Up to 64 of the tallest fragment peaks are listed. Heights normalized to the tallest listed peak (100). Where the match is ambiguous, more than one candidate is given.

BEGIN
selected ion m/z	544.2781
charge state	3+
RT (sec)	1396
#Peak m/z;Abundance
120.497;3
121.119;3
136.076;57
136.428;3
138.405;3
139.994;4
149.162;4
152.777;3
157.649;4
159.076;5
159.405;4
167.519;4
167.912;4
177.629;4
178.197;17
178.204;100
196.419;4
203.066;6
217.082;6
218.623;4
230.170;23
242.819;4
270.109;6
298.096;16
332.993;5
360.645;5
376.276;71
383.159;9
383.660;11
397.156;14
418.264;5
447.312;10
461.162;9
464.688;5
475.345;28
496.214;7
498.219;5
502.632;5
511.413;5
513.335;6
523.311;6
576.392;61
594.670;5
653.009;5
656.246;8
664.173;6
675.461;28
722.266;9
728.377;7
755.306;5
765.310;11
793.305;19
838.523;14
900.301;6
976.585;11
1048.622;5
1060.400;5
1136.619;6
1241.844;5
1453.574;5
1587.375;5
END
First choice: ASEAHC[Carbamidomethyl]HYVTVK[TMT6plex] (high, 99%)
Mods: carbamidomethylation on C6 and a TMT 6/10/11-plex tag on K12 | Chemical formula: C68[13C]4H112N19[15N]O21S | Theoretical neutral mass: 1629.8136 Da | Precursor error: -0.7 ppm | Intensity explained: 53% | Bonds covered: 8 of 11 | Measured neutral mass: 1629.812 Da | Order not fixed by the main ion series: A1-S2, E3-H5
Interpreted peaks:
136.076 → imm(Y)
159.076 → b2+
217.082 → SE internal
230.170 → cleaved tag
270.109 → b3-H2O+
298.096 → HC[Carbamidomethyl] internal
376.276 → y1+
397.156 → b7++
461.162 → C[Carbamidomethyl]HY internal
475.345 → y2+
496.214 → b5+
576.392 → y3+
656.246 → b6+
675.461 → y4+
765.310 → a7+
793.305 → b7+
838.523 → y5+

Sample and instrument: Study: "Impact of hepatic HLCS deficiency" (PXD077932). Sample species: Mus musculus. Recorded for this sample: run type: fraction series; material: liver; genotype: Hlcs floxed; time: 24 h fasted; tmt mix: eGFP-injected control and iCre-injected Hlcs liver knockout; fraction: 21. Protease: trypsin. Spectra were acquired by HCD fragmentation; the instrument was Orbitrap Fusion Lumos.